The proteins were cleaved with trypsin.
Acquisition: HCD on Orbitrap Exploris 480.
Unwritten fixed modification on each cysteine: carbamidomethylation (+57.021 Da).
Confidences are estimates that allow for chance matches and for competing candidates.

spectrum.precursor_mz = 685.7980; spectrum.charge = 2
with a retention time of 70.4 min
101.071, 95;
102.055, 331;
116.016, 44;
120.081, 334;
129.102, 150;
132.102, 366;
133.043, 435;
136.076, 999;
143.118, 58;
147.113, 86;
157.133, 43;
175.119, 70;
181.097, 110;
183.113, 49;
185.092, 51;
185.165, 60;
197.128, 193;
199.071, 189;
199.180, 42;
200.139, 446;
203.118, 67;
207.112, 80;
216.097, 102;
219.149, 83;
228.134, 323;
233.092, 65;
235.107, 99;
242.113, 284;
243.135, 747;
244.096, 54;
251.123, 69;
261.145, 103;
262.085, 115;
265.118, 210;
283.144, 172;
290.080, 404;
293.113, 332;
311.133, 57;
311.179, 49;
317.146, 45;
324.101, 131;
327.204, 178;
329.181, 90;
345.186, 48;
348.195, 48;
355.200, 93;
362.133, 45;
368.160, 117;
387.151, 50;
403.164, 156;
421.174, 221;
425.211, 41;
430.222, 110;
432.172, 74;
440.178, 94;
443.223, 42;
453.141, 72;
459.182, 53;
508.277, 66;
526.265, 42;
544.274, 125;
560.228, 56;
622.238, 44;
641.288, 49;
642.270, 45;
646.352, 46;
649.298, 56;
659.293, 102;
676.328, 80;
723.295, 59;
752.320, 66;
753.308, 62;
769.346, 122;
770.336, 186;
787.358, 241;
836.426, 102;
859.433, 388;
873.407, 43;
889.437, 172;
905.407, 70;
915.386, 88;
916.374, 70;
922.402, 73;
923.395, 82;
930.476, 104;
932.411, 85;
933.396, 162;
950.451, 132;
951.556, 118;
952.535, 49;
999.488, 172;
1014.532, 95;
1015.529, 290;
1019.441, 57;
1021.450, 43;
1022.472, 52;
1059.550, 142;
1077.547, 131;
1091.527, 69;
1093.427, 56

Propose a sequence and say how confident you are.
NLTNTDQYCEL, probability 99%

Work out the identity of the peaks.
101.071: imm(Q); 102.055: imm(E); 132.102: y1; 133.043: imm(C(cam)); 136.076: imm(Y); 200.139: a2; 228.134: b2; 243.135: y2-H2O; 261.145: y2; 317.146: TNT internal; 329.181: b3; 403.164: y3-H2O; 421.174: y3; 425.211: b4-H2O; 432.172: TNTD internal; 443.223: b4; 453.141: YCE internal; 459.182: NTDQ internal; 526.265: b5-H2O; 544.274: b5; 641.288: b6-H2O; 642.270: b6-NH3; 659.293: b6; 769.346: b7-H2O; 770.336: b7-NH3; 787.358: b7; 932.411: b8-H2O; 933.396: b8-NH3; 1093.427: b9-NH3
Likely co-fragmented peptide: YEFAPIQNMEK (2+), giving 147.113: y1; 293.113: b2; 440.178: b3; 649.298: y5; 859.433: y7; 930.476: y8